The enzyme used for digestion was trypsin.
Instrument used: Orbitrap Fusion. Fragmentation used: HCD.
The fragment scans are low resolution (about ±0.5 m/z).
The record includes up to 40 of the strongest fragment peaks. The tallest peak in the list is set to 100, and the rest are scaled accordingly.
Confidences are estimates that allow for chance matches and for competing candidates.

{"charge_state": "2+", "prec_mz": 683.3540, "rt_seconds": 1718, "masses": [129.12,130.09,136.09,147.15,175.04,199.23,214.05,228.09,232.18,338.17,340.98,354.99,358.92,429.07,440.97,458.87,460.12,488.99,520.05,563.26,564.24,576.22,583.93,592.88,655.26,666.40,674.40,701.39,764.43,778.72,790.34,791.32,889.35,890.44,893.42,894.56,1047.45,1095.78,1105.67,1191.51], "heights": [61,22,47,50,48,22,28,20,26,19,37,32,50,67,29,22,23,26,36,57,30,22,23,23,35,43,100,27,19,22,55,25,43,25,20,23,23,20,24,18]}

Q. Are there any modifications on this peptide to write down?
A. No modifications to list.

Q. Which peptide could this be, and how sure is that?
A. SSGSSAVVQPTAFK
Estimated confidence: secure
Alternatives: n/a

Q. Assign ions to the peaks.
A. 129.12 (y(1)-H2O), 147.15 (y(1)), 175.04 (b(2)), 214.05 (b(3)-H2O), 232.18 (b(3)), 563.26 (y(5)), 576.22 (b(7)), 674.40 (p-H2O^2+), 790.34 (y(7)), 791.32 (y(7) isotope), 889.35 (y(8)), 890.44 (y(8) isotope), 1047.45 (y(10)), 1191.51 (y(12))

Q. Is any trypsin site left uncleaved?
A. None present.

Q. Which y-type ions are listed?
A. y1, y5, y7, y8, y10 and y12.